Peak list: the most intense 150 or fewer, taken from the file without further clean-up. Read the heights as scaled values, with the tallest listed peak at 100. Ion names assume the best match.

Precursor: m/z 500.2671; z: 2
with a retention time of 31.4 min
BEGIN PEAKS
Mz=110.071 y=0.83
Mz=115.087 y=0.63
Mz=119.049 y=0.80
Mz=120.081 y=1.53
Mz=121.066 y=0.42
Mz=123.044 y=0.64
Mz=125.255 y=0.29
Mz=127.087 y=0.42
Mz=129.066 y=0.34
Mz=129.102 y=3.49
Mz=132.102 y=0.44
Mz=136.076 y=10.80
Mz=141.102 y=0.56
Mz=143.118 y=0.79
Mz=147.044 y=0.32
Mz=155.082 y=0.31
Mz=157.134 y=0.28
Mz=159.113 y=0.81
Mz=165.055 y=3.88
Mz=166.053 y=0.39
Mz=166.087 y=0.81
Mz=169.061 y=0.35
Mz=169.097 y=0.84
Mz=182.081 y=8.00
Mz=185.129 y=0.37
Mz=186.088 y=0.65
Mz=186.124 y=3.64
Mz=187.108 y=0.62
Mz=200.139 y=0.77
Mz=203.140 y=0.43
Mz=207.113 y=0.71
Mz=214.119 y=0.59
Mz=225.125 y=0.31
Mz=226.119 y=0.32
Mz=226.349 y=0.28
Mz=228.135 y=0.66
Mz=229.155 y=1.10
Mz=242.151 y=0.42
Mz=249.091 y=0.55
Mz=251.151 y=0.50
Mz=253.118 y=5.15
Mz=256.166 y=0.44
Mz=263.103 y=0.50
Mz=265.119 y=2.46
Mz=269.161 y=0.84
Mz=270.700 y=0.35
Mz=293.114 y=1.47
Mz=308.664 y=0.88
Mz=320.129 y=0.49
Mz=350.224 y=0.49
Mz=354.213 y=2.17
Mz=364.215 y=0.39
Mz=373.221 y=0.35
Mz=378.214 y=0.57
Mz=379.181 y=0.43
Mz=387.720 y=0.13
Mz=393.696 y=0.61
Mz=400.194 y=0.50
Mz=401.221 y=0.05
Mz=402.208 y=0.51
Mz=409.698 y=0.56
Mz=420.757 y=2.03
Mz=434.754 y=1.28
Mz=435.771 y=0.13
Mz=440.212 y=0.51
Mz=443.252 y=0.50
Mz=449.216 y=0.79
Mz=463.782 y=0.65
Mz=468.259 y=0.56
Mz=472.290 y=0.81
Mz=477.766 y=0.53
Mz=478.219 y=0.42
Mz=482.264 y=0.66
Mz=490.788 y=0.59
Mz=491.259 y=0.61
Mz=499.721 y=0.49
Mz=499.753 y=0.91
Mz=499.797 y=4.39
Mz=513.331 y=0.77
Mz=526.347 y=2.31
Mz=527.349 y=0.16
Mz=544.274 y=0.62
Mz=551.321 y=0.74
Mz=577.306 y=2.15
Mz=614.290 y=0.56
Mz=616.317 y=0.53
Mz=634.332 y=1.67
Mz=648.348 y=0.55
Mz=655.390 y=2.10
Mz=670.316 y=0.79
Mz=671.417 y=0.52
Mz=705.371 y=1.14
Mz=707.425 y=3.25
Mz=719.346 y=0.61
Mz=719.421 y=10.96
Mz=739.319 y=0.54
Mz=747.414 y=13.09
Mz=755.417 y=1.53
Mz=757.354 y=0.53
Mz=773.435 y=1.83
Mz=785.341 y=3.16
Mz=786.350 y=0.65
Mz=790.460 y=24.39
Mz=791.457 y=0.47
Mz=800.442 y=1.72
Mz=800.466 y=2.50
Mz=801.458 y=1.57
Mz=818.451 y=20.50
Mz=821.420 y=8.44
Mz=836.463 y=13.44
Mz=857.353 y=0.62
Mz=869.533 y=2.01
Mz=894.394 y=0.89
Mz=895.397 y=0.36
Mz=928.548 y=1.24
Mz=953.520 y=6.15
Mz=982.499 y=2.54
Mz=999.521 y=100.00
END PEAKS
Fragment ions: 182.081 -> y1 +Y | 253.118 -> y2 +A | 551.321 -> y5 +KGL | 707.425 -> y6 +R | 354.213 -> y6^2 | 836.463 -> y7 +E | 293.114 -> b2 +YE | 449.216 -> b3 +R | 577.306 -> b4 +K | 634.332 -> b5 +G | 747.414 -> b6 +L | 818.451 -> b7 +A | 616.317 -> b5-H2O | 308.664 -> b5-H2O^2 | 800.442 -> b7-H2O | 265.119 -> a2 | 719.421 -> a6 | 790.460 -> a7 | 491.259 -> prec-H2O^2 | 999.521 -> prec | 242.151 -> int. GLA | 136.076 -> Imm-Y | 791.457 -> a7+i
Candidate: YERKGLAY
Assignment confidence: firm, 99%
Modifications: none
Theoretical neutral mass: 998.5185 Da
Mass error: +1.1 ppm
Matched intensity: 70%
Bond coverage: 7 of 7
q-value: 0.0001
Protein: LIM and senescent cell antigen-like-containing domain protein 1 (LIMS1, P48059)
Position in protein: 232-239
Measured neutral mass: 998.520 Da

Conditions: The sample was obtained from Homo sapiens. Experimental condition: material: primary tumor tissue (colon); clinical group: colorectal adenocarcinoma; extract: HLA class I peptides (W6/32 immunoprecipitation). The workflow contained no protease digestion step. These spectra were measured on Orbitrap Ascend.